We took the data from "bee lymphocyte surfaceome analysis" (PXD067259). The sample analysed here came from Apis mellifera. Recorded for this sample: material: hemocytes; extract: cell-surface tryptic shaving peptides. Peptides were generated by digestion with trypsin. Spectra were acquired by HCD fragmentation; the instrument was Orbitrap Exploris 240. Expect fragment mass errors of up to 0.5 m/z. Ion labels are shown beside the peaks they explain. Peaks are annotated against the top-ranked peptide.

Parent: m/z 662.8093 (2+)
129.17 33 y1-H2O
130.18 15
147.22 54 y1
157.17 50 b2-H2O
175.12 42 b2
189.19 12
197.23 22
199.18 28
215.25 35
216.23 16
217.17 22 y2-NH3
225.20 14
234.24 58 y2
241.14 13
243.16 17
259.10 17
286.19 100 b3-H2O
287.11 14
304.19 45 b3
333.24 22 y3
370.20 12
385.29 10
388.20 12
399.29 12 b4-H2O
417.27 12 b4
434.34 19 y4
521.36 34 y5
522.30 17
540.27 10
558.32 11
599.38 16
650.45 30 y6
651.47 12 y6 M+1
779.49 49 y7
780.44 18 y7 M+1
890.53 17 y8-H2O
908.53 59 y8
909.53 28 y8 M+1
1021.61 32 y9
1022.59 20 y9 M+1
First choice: SSELEEESTVSK - confident
PTMs: none | Calculated monoisotopic mass: 1323.6042 Da | Precursor mass error: -0.1 ppm | Explained intensity: 73% | Cleavages seen: 10 of 11 | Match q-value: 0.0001 | Species: Apis mellifera | Order not shown by the fragments: none